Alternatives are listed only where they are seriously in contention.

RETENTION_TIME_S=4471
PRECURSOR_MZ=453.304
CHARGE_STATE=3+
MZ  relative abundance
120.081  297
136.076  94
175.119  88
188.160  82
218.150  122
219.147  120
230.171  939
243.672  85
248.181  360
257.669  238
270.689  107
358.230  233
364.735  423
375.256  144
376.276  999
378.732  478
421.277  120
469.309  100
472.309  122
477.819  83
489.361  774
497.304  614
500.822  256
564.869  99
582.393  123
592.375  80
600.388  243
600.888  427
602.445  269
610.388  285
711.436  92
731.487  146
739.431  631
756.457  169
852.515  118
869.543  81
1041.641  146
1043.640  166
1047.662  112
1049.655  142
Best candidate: [TMT6plex]-QRLEILK[TMT6plex] [firm]
Mods: a TMT 6/10/11-plex tag on the N-terminus and a TMT 6/10/11-plex tag on K7 | Calculated monoisotopic mass: 1356.8859 Da | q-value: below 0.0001
Fragment ions: y1 at 376.276, y2 at 489.361, y3 at 602.445, y4 at 731.487, b1 at 358.230, b2^2+ at 257.669, b4 at 756.457, b4^2+ at 378.732, b5 at 869.543, b2-17 at 497.304, b3-17 at 610.388, b4-17 at 739.431, b5-17 at 852.515, intact tag at 230.171

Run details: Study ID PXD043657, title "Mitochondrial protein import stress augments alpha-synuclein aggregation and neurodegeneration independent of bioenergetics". Source species: Mus musculus. Experimental condition: material: spinal cord, Triton X-100 insoluble fraction; extract: 0.5% Triton X-100 insoluble fraction. Proteins were cut into peptides with trypsin. The instrument was Orbitrap Fusion Lumos.